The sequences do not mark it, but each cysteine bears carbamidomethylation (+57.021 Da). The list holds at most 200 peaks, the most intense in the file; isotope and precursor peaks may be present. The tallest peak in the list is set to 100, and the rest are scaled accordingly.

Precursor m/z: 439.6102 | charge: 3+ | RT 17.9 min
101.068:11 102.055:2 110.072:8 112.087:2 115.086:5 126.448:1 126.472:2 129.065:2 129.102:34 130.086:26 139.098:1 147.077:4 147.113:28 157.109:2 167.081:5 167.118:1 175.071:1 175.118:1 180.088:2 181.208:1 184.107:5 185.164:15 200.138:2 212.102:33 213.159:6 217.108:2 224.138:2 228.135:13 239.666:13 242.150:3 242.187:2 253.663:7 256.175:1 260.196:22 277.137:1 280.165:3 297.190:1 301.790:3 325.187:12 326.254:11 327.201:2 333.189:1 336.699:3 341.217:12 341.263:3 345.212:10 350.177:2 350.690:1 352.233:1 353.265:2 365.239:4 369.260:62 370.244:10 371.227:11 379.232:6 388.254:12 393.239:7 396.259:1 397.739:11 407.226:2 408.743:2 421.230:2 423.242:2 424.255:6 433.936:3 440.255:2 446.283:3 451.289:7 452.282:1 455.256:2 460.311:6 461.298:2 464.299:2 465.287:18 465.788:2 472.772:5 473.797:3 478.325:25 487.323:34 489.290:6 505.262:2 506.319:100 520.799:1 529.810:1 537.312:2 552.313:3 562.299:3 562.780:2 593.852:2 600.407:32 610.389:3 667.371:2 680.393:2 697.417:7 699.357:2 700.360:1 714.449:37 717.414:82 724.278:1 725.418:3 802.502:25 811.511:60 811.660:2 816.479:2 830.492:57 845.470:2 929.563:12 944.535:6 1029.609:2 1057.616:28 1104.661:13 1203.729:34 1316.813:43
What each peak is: Imm-H = 110.072, Imm-R-NH3 = 112.087, y1-H2O = 129.102, y1-NH3 = 130.086, y1 = 147.113, int PN-CO = 184.107, a2 = 185.164, int NI-CO = 200.138, int PN = 212.102, b2 = 213.159, int NI = 228.135, int QL = 242.150, y2-H2O = 242.187, b4 2+ = 253.663, int VR = 256.175, y2 = 260.196, int PNI = 325.187, int NIV = 327.201, int IVQ = 341.217, a3 = 341.263, b3-NH3 = 352.233, b3 = 369.260, y3-H2O = 370.244, y3-NH3 = 371.227, y3 = 388.254, y7-NH3 2+ = 397.739, int PNIV = 424.255, p-NH3 3+ = 433.936, b8 2+ = 465.287, b8 2+ iso1 = 465.788, a4 = 478.325, y4 = 487.323, b4-NH3 = 489.290, int RHPN = 505.262, b4 = 506.319, b9-NH3 2+ = 520.799, int PNIVQ = 552.313, y10-NH3 2+ = 593.852, y5 = 600.407, y6-NH3 = 697.417, y6 = 714.449, b6 = 717.414, a7 = 802.502, b7 = 830.492, b8 = 929.563, b9 = 1057.616, y9 = 1104.661, y10 = 1203.729, p = 1316.813
What it could be:
1. IVRHPNIVQLK (almost certain, 99%)
Modifications: none
Molecular formula: C60H105N19O14
Intensity explained: 78%
Protein match: Protein kinase domain-containing protein (SMACR_04408, A0A8S8ZN98)
Neutral mass: 1315.809 Da
Stretches of unproven order: none

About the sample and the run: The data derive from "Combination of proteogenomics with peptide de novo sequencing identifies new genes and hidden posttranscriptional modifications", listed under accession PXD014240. The sample under study is from Sordaria macrospora. Sample conditions: strain: R19027 (wild type); genotype: wild type; genome: PRJNA391581; material: mycelium; time: 7 days; medium: BMM liquid medium; method: trypsin digestion, pH 8. The digestion used trypsin.